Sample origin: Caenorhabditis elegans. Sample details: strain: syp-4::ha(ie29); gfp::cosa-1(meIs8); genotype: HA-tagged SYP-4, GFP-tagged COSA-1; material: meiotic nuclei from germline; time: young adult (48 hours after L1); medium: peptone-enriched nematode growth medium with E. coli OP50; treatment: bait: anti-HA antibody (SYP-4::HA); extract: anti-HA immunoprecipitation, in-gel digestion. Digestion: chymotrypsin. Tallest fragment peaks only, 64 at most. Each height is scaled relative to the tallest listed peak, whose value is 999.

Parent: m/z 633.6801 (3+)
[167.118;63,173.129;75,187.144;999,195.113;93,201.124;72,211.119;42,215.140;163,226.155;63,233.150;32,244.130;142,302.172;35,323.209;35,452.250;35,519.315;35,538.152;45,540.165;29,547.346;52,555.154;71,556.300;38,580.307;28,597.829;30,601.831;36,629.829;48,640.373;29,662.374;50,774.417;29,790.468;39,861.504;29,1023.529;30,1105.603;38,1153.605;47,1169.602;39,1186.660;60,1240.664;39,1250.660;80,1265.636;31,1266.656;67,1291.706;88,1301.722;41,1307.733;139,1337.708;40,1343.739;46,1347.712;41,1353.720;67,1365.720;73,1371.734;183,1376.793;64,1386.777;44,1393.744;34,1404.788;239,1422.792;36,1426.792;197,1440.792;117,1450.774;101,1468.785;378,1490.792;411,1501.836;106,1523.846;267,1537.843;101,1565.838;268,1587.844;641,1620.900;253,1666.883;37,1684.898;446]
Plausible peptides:
- TIPPPKEQM[+15.9949]AKDKVSLT, probability 0.99
PTMs: oxidation on M9
Molecular formula: C83H143N21O27S
Theoretical neutral mass: 1898.0183 Da
Matched intensity: 59%
Observed mass: 1898.018 Da
Residues the ladder does not order: T1-I2, E7-M9, K13-S15, L16-T17
Marked peaks:
167.12,int. PP-CO
173.13,int. SL-CO
187.14,a2
195.11,int. PP
201.12,int. SL
215.14,b2
226.16,int. PK
233.15,y2
244.13,int. KD
302.17,y3-H2O
323.21,int. PPK
452.25,int. PPKE
547.35,y5
580.31,int. PPKEQ
662.37,y6
790.47,y7
861.50,y8
1265.64,y11
1393.74,y12
1426.79,y13-CH4SO
1490.79,y13
1523.85,y14-CH4SO
1587.84,y14
1620.90,y15-CH4SO
1666.88,b15
1684.90,y15